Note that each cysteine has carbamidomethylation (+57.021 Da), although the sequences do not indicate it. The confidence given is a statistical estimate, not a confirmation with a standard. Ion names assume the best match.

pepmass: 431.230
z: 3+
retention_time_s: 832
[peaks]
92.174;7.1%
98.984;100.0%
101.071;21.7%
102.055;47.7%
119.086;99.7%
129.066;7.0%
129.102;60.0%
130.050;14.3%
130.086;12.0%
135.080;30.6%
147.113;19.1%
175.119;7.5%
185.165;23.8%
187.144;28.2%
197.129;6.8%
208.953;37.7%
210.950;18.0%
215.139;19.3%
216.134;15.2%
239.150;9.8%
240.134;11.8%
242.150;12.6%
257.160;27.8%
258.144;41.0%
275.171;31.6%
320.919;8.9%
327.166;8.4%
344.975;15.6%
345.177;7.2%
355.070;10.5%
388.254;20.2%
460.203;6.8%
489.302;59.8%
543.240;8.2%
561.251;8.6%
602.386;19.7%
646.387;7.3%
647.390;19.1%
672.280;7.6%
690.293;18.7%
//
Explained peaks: immonium Q at 101.071, immonium E at 102.055, y1-H2O at 129.102, y1-NH3 at 130.086, y1 at 147.113, b2 at 216.134, y2-H2O at 257.160, y2-NH3 at 258.144, y2 at 275.171, b3-H2O at 327.166, b3 at 345.177, y3 at 388.254, b4 at 460.203, y4 at 489.302, b5-H2O at 543.240, b5 at 561.251, y5 at 602.386, b6-H2O at 672.280, b6 at 690.293
Putative peptide: SKEDTEITIQK
Match probability: 99%
PTMs: none | Molecular formula: C54H94N14O22 | Theoretical neutral mass: 1290.6667 Da | Bond coverage: 9 of 10 | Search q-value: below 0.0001 | Organism: Aliivibrio salmonicida | Observed mass: 1290.668 Da

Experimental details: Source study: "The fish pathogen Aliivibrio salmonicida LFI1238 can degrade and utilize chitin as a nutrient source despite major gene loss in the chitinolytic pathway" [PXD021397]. The specimen is from Aliivibrio salmonicida LFI1238. Experimental condition: strain: LFI1238; medium: minimal medium with 1% beta-chitin as sole carbon source; time: mid-exponential phase. Digested with trypsin. Instrument = Q Exactive; fragmentation = HCD.